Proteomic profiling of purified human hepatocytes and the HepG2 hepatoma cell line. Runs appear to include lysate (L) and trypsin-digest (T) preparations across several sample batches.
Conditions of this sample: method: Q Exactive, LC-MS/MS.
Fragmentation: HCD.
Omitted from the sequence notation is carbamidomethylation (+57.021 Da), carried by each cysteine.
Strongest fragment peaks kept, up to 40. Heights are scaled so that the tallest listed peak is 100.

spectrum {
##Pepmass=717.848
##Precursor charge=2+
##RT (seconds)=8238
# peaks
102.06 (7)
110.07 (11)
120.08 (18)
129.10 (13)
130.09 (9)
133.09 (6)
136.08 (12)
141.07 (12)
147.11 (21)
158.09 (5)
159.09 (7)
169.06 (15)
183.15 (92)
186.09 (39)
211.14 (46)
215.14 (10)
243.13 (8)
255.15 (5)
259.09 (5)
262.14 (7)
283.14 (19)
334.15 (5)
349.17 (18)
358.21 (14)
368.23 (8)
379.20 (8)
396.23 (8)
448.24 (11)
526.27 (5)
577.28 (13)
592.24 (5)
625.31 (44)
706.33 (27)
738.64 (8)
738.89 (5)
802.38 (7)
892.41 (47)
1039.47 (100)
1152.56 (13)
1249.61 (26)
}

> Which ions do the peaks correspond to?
{"147.11": "y1+ +K", "262.14": "y2+ +D", "349.17": "y3+ +S", "448.24": "y4+ +V", "577.28": "y5+ +E", "706.33": "y6+ +E", "892.41": "y7+ +W", "1039.47": "y8+ +F", "1152.56": "y9+ +I", "1249.61": "y10+ +P", "625.31": "y10++", "186.09": "b2+ +AN", "283.14": "b3+ +P", "396.23": "b4+ +I", "129.10": "y1-H2O+", "130.09": "y1-NH3+", "169.06": "b2-NH3+", "379.20": "b4-NH3+", "526.27": "b5-NH3+", "158.09": "a2+", "255.15": "a3+", "368.23": "a4+", "183.15": "internal PI-CO", "211.14": "internal PI", "259.09": "internal EE", "334.15": "internal FW", "358.21": "internal PIF", "592.24": "internal FWEE", "802.38": "internal PIFWEE", "102.06": "immonium E", "120.08": "immonium F", "159.09": "immonium W"}

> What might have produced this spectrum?
- ANPIFWEEVSDK	99%

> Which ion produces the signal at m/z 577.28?
Peak at m/z 577.28, assigned y5+: the last 5 residues (EVSDK), charge 1+.